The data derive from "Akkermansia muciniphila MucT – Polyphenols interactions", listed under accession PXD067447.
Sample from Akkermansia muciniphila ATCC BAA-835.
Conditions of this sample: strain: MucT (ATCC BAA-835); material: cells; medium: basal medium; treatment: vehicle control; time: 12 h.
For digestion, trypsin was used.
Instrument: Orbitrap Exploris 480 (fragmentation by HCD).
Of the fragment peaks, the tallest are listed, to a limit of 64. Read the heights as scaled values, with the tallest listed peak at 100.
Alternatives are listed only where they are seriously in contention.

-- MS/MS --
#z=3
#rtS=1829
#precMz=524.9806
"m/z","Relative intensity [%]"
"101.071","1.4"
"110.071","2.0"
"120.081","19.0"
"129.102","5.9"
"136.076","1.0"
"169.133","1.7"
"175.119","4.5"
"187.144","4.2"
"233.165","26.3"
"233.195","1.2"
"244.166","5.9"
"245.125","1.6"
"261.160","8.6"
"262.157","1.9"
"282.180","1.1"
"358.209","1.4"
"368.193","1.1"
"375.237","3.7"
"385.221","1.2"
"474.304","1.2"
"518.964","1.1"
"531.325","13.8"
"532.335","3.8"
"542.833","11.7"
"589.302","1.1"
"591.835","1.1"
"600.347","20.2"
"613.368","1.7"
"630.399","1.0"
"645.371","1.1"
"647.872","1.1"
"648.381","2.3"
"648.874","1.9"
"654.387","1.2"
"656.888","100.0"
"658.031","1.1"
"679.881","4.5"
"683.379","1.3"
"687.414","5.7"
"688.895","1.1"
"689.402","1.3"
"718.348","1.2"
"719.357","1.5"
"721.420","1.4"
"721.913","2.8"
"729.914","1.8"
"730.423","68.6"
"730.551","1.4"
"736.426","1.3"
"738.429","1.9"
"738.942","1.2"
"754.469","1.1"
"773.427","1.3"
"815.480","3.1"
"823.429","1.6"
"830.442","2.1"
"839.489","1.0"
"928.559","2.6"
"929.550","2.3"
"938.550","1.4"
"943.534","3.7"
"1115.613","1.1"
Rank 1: IFIDRLQGVGVISR
Confidence: near certain, 99%
Mods: none | Calculated mass: 1571.9148 Da | Mass error: +3.3 ppm | Matched intensity: 82% | Cleavages seen: 12 of 13 | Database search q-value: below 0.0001 | Protein: NADH-quinone oxidoreductase subunit D (nuoD, B2ULZ0) | Protein positions: 218-231 | Organism: Akkermansia muciniphila | Measured neutral mass: 1571.920 Da | Order not fixed by the main ion series: I12-S13
Annotation: imm. Q = 101.071 | imm. F = 120.081 | y1 = 175.119 | a2 = 233.165 | y2-NH3 = 245.125 | b2 = 261.160 | y3-NH3 = 358.209 | y3 = 375.237 | internal IDR = 385.221 | y4 = 474.304 | y5 = 531.325 | y10^2 = 542.833 | y11-NH3^2 = 591.835 | y11^2 = 600.347 | y6-NH3 = 613.368 | y6 = 630.399 | b5 = 645.371 | y12-NH3^2 = 648.381 | y12^2 = 656.888 | y7 = 687.414 | y13-H2O^2 = 721.420 | y13-NH3^2 = 721.913 | y13^2 = 730.423 | y8 = 815.480 | y9 = 928.559 | b8 = 943.534